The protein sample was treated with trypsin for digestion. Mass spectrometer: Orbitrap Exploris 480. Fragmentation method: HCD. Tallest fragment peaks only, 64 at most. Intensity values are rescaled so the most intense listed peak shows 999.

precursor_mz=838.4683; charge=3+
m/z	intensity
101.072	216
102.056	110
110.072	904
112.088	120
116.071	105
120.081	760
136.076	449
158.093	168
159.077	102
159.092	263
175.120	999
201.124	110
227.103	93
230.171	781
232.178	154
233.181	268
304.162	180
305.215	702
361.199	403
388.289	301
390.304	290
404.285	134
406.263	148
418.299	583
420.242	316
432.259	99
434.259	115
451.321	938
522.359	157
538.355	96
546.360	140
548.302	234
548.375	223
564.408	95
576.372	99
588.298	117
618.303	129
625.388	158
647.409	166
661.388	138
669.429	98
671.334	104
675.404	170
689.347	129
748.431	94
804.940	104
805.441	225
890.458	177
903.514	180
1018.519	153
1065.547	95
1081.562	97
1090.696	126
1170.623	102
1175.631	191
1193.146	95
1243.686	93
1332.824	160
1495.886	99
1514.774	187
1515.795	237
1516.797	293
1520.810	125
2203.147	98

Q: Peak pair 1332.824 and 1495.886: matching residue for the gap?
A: The gap is 163.062, which matches tyrosine (Y), residue mass 163.063.

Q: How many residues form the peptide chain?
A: It contains 15 residues.

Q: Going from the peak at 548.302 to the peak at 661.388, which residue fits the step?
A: Gap 113.086: leucine or isoleucine (L/I), residue mass 113.084.

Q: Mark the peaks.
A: 175.12 (y1) | 1090.70 (y6) | 1332.82 (y8) | 1495.89 (y9) | 420.24 (b1) | 548.30 (b2) | 661.39 (b3) | 890.46 (b5) | 1018.52 (b6) | 158.09 (y1-NH3) | 101.07 (Imm-Q) | 102.06 (Imm-E) | 112.09 (Imm-R-NH3) | 136.08 (Imm-Y) | 305.22 (cleaved tag)

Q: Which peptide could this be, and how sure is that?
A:
#1 [TMTpro]-DQLNDQYLELLEK[TMTpro]QR (prob. 99%)

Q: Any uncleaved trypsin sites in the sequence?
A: Cleavage was missed after K13, for a total of 1.